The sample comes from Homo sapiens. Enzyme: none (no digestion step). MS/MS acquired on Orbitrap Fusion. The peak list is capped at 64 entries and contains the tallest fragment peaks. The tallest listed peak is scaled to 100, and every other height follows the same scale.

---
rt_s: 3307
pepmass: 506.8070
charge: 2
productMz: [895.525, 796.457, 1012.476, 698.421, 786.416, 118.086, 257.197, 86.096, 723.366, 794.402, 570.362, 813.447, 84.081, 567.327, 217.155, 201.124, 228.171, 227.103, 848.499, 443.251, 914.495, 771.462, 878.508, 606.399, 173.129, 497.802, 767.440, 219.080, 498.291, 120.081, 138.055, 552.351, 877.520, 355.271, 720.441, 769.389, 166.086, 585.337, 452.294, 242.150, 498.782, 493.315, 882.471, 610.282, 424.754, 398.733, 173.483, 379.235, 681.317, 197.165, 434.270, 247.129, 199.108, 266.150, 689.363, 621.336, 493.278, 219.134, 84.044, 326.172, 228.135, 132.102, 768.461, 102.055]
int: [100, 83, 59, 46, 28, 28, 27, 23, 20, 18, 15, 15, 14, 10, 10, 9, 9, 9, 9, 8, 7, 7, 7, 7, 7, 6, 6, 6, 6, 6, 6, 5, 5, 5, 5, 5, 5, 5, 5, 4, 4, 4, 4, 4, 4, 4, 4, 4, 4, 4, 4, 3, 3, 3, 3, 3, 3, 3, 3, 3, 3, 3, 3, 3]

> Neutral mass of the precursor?
Taking the proton mass 1.00728 off the m/z and then multiplying by 2 gives 1011.599 Da.

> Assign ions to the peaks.
y1 +V (118.086); y2 +V (217.155); y4 +PE (443.251); b3 +KII (355.271); b5 +NT (570.362); b7 +PE (796.457); b7^2+ (398.733); b8 +V (895.525); b5-18 (552.351); b8-18 (877.520); b8-17 (878.508); a7 (768.461); parent-18^2+ (497.802); parent-17^2+ (498.291); int TP (199.108); int PE (227.103); int IN (228.135); int PEV (326.172); imm. E-18 (84.044); imm. K-17 (84.081); imm. L/I (86.096); imm. E (102.055)

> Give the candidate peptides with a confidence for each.
KIINTPEVV
Posterior probability: 0.99
Probably mixed in: KVPPAINQF/2 at m/z 507.29, with y1 (166.086); b2 (228.171); b5 (493.315); b6 (606.399); y6 (689.363); b7 (720.441); y7 (786.416); b8 (848.499)